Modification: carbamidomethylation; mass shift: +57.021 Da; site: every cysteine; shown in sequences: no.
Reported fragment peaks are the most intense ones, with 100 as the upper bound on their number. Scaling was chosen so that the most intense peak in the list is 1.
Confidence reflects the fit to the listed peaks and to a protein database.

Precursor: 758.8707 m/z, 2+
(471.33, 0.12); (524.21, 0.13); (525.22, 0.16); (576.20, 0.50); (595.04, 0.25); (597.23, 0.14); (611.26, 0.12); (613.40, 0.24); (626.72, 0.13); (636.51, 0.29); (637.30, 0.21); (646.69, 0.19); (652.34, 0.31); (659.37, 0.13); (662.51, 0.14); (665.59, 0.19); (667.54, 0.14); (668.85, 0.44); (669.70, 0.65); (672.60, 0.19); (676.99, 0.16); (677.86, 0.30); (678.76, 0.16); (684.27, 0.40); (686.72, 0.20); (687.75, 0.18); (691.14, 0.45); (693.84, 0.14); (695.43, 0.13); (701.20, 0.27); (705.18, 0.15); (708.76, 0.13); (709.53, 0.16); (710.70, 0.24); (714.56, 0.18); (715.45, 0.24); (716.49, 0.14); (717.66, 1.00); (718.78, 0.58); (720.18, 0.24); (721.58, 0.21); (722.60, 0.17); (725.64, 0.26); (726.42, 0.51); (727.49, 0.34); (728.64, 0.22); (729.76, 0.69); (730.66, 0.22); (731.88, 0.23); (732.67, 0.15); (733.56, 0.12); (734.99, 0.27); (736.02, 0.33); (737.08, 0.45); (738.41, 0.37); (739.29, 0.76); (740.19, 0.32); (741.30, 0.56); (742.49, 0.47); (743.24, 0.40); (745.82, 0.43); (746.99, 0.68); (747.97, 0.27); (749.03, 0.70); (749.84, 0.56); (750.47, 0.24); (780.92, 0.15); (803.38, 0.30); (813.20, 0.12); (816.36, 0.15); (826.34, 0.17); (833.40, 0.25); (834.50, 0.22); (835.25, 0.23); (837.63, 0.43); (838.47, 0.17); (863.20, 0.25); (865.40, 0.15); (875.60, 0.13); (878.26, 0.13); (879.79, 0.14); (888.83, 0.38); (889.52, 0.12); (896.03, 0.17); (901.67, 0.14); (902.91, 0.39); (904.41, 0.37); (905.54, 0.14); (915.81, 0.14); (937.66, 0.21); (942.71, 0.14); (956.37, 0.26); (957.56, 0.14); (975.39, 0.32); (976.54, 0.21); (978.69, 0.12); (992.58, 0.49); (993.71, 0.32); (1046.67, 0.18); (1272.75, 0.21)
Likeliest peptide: AAADAAAAAAAN[Deamidated]GESKR
Confidence: 0.95
Close rivals: n/a
Calculated monoisotopic mass: 1515.7277 Da | Precursor mass error: -0.6 ppm | Intensity explained: 12% | Backbone bonds with an ion: 7 of 16 | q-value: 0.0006 | Source protein: Uncharacterized protein (CHLRE_12g507150v5, A0A2K3D2W6) | Observed mass: 1515.727 Da | Order taken from the database: D4-A6, G13-R17
Fragment ions: b(6) = 471.33; b(7)-H2O = 524.21; y(5) = 576.20; y(14)++ = 652.34; b(9) = 684.27; y(6) = 691.14; b(11) = 826.34; y(8) = 833.40; y(9) = 904.41; y(9) M+1 = 905.54; y(10) = 975.39; y(10) M+1 = 976.54

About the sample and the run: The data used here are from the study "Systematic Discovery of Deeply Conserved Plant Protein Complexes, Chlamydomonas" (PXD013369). The sample under study is from Chlamydomonas reinhardtii. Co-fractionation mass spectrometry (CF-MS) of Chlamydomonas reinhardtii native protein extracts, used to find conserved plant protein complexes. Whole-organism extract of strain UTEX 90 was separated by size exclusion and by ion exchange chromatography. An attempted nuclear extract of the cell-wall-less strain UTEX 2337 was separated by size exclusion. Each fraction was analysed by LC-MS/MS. Sample details: run type: fraction series; strain: UTEX 2337 (cell wall-less); material: whole cells; extract: nuclear extract (CelLytic PN kit); method: size exclusion fractionation (BioSep-SEC-s4000), Orbitrap Fusion; fraction: 27. Enzyme used for proteolysis: trypsin. Expect fragment mass errors of up to 0.5 m/z.